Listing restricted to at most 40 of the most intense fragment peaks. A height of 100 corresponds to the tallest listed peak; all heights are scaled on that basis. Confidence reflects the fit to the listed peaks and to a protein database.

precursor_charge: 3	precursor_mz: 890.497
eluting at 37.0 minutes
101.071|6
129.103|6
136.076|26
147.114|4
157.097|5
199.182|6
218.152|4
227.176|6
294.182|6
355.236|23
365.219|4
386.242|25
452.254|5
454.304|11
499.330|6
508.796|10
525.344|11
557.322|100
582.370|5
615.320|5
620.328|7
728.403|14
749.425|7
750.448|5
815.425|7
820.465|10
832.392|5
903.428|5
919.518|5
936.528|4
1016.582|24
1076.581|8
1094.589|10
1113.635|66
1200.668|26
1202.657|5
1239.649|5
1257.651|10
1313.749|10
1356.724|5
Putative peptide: LIQVAGPAGEGTYVLSPPVASYLPAAK
Confidence: 0.99
Other candidates: none close
Modified residues: none | Molecular formula: C124H197N29O36 | Theoretical neutral mass: 2668.4476 Da | Cleavages seen: 20 of 26 | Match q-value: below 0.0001 | Order not fixed by the main ion series: P7-A8, G9-E10, G11-T12, S21-Y22, P24-A25
Peak annotations: 101.071 = Q immonium, 129.103 = y1-H2O, 136.076 = Y immonium, 147.114 = y1, 199.182 = a2, 218.152 = y2, 227.176 = b2, 294.182 = internal PPV, 355.236 = b3, 365.219 = internal PPVA, 386.242 = y4, 452.254 = internal PPVAS, 454.304 = b4, 499.330 = y5, 508.796 = y10²⁺, 525.344 = b5, 557.322 = y11²⁺, 582.370 = b6, 615.320 = internal PPVASY, 749.425 = y7, 750.448 = b8, 820.465 = y8, 919.518 = y9, 936.528 = b10, 1016.582 = y10, 1076.581 = b12-H2O, 1094.589 = b12, 1113.635 = y11, 1200.668 = y12, 1239.649 = b13-H2O, 1257.651 = b13, 1313.749 = y13, 1356.724 = b14

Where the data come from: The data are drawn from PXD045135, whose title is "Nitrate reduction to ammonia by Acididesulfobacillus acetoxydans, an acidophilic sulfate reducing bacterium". The biological material was derived from Acididesulfobacillus acetoxydans. The sample: strain: DSM 29876; material: cells; medium: anoxic basal medium with glycerol and yeast extract; time: mid-exponential phase; treatment: nitrate as electron acceptor (20 mM nitrate). Protein cleavage by trypsin. For these measurements the instrument was Orbitrap Exploris 480 and fragmentation was done by HCD.